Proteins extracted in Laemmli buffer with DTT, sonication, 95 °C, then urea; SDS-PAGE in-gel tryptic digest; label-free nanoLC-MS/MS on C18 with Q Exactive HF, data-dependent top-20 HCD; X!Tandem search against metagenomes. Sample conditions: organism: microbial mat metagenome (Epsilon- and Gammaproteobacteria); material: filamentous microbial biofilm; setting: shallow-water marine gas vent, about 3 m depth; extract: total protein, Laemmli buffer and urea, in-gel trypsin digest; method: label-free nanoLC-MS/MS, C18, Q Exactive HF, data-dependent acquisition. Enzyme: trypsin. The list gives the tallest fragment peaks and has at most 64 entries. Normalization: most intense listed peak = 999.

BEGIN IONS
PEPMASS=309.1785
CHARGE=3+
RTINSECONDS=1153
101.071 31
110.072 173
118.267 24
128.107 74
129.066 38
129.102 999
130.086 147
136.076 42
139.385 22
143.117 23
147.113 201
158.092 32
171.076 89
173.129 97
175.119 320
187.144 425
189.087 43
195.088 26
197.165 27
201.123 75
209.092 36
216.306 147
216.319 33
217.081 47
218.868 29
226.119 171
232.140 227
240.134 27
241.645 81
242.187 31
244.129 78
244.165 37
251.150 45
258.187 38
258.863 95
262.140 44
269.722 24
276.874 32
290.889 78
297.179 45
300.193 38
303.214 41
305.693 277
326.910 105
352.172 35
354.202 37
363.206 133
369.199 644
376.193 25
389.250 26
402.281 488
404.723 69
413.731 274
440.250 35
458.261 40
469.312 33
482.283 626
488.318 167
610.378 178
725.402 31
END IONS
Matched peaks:
ion	m/z
y1	175.12
y2	232.14
y3	369.20
y4	482.28
y4++	241.65
y5	610.38
y5++	305.69
y6	725.40
y6++	363.21
y7++	413.73
b2	201.12
y1-NH3	158.09
y3-NH3	352.17
y5-NH3++	297.18
y6-H2O++	354.20
y7-H2O++	404.72
a2	173.13
int TD-CO	189.09
int HG	195.09
int TD	217.08
int KL	242.19
int DK	244.13
int LH	251.15
int TDKL	458.26
imm. H	110.07
Proposed peptides:
1. VTDKLHGR 0.99
Molecular formula: C39H68N14O12
Mass error: -0.5 ppm
Share of listed intensity explained: 49%
Cleavages seen: 7 of 7
Residues whose order the peaks leave open: none